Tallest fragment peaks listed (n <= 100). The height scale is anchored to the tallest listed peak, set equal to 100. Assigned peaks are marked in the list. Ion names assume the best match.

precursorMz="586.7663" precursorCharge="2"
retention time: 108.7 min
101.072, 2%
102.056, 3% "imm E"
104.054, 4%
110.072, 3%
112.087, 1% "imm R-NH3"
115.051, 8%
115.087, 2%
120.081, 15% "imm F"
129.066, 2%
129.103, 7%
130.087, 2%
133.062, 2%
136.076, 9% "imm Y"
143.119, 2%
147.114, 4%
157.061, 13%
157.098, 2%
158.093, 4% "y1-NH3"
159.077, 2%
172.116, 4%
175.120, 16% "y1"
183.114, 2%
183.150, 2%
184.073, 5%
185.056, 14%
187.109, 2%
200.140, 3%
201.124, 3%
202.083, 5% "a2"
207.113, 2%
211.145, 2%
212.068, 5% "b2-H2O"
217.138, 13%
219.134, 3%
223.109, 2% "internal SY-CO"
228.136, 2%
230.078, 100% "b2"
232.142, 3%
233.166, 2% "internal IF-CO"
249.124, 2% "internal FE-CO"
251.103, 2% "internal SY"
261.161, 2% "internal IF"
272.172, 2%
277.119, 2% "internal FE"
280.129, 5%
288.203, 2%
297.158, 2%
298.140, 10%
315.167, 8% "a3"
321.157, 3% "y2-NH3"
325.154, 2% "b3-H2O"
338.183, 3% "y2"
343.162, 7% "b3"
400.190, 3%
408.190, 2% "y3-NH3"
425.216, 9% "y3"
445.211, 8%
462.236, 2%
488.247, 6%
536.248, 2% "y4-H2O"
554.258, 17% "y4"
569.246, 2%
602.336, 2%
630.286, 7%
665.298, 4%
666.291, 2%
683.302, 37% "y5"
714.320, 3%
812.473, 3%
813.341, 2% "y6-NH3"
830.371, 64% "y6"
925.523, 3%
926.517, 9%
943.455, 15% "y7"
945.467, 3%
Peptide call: NN(deam)IFEESYR, 65%; else N(deam)NIFEESYR, 35%
Positional isomers that this scan does not fully resolve.
Source protein: E3 ubiquitin-protein ligase NEDD4-like (NEDD4L, Q96PU5); Residues: 625-633; Organism: Homo sapiens

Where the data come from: This one is from Homo sapiens. Conditions of this sample: method: Q Exactive, LC-MS/MS. Digest: trypsin. Frag. method: HCD.